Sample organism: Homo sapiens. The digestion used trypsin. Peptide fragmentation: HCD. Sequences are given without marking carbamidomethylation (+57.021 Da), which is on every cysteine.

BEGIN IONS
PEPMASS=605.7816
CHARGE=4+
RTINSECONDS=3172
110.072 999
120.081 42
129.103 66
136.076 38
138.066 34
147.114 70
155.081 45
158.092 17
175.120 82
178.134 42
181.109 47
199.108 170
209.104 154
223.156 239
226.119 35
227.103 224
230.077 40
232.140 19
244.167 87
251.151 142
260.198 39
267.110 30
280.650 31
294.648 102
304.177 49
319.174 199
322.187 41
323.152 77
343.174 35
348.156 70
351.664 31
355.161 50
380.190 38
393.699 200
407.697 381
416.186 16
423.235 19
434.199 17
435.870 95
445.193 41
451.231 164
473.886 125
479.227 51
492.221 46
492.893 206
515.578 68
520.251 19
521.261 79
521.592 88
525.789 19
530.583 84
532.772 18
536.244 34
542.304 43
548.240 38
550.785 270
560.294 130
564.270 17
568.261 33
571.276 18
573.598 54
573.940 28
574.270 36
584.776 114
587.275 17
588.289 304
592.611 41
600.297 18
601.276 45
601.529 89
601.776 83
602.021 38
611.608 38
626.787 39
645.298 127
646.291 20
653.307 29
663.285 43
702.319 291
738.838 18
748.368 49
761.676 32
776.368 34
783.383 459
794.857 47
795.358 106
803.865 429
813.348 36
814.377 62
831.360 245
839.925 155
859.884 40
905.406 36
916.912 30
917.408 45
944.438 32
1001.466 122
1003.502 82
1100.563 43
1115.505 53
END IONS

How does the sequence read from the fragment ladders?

Converting the precursor at m/z 605.7816 (4+) to neutral mass gives 2419.097 Da.

y ladder (C-terminus first), start = water + proton (19.018):
y1 175.120: +156.102 = R
y2 232.140: +57.020 = G
y3 319.174: +87.034 = S
y4 434.199: +115.025 = D
y5 548.240: +114.041 = N
y6 645.298: +97.058 = P
y7 702.319: +57.021 = G
y8 831.360: +129.041 = E
y9 944.438: +113.078 = L/I
y10 1001.466: +57.028 = G
y11 1115.505: +114.039 = N
Final y -> MH+: 1304.60 = a gap, left open

From a start of one proton (1.007), the b ions read from the N-terminal end:
b2 209.104: +208.097 = possibly A + H
b3 322.187: +113.083 = L/I
b4 451.231: +129.044 = E
b5 588.289: +137.058 = H
b7 814.377: +226.088 = possibly E + P

Between the cleavages of b 814.377 and y 1115.505, by the precursor mass: 491.23 = a gap, left open

Combined: (208.097 Da)LEH(226.088 Da)(491.23 Da)NGLEGPNDSGR. These steps give only the mass of each gap. Leu and Ile weigh the same, so both are written L.

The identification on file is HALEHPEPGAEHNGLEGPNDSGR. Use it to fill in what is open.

208.097 = HA (calculated 208.096)
226.088 = PE (calculated 226.095)
491.23 = PGAEH (calculated 491.213)
The peptide's calculated mass is 2419.090 Da.

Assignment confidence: 99%
Ions assigned: y1 = 175.120, y2 = 232.140, y3 = 319.174, y4 = 434.199, y5 = 548.240, y6 = 645.298, y6^2 = 323.152, y7 = 702.319, y7^2 = 351.664, y8 = 831.360, y8^2 = 416.186, y9 = 944.438, y10 = 1001.466, y11 = 1115.505, y12^2 = 626.787, y16^2 = 803.865, y16^3 = 536.244, y18^2 = 916.912, y18^3 = 611.608, y22^3 = 761.676, b2 = 209.104, b3 = 322.187, b4 = 451.231, b4^2 = 226.119, b5 = 588.289, b5^2 = 294.648, b6^2 = 343.174, b7 = 814.377, b7^2 = 407.697, b10^2 = 520.251, b11^2 = 584.776, b12^2 = 653.307, b12^3 = 435.870, b13^3 = 473.886, b14^2 = 738.838, b14^3 = 492.893, b15^3 = 530.583, b16^3 = 573.598, b17^3 = 592.611, y1-NH3 = 158.092, y8-H2O = 813.348, y16-H2O^2 = 794.857, y16-NH3^2 = 795.358, b3-H2O = 304.177, a2 = 181.109, a4 = 423.235, a5 = 560.294, precursor-H2O^4 = 601.276, precursor-NH3^4 = 601.529, internal PG = 155.081, internal PE-CO = 199.108, internal PE = 227.103, internal ND = 230.077, internal EH = 267.110, internal EPGA = 355.161, internal PGAEH = 492.221, imm H = 110.072, precursor-NH3^4 13C = 601.776, precursor-NH3^4 13C2 = 602.021, y18^2 13C = 917.408